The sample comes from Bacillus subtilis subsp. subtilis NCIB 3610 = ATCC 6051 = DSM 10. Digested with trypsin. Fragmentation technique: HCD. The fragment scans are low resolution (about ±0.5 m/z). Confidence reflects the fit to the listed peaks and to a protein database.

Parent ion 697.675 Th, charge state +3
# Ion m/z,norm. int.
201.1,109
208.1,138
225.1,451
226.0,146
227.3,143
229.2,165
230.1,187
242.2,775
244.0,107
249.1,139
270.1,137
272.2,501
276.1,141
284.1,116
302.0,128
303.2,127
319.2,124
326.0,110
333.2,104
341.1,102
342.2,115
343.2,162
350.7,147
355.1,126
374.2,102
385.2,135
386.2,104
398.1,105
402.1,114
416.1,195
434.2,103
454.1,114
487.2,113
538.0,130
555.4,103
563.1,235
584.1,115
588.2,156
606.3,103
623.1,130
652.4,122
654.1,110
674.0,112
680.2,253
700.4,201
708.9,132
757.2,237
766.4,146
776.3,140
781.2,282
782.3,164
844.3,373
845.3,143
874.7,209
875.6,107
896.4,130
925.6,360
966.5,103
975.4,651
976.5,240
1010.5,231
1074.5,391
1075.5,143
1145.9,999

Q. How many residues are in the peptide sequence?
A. The peptide has 19 residues.

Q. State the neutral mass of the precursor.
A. Using (m/z − 1.00728) × 3, the mass is 2090.003 Da.

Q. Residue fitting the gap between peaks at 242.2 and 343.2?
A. The residue matching the gap of 101.0 is threonine (T), residue mass 101.0.

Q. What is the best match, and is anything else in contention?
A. LQTGC(+57.02)DTAVAVMSGHFLQR
Est. probability: 99%
Next best: -

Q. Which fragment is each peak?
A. b(2)-NH3 = 225.1, b(2) = 242.2, b(3) = 343.2, y(5)++ = 350.7, y(3)-H2O = 398.1, y(3) = 416.1, y(9)++ = 538.0, y(4) = 563.1, y(11)++ = 623.1, y(5) = 700.4, y(13)++ = 708.9, y(14)++ = 766.4, b(7) = 776.3, y(7) = 844.3, y(7) 13C = 845.3, y(16)++ = 874.7, y(17)++ = 925.6, y(8) = 975.4, y(8) 13C = 976.5, y(9) = 1074.5, y(9) 13C = 1075.5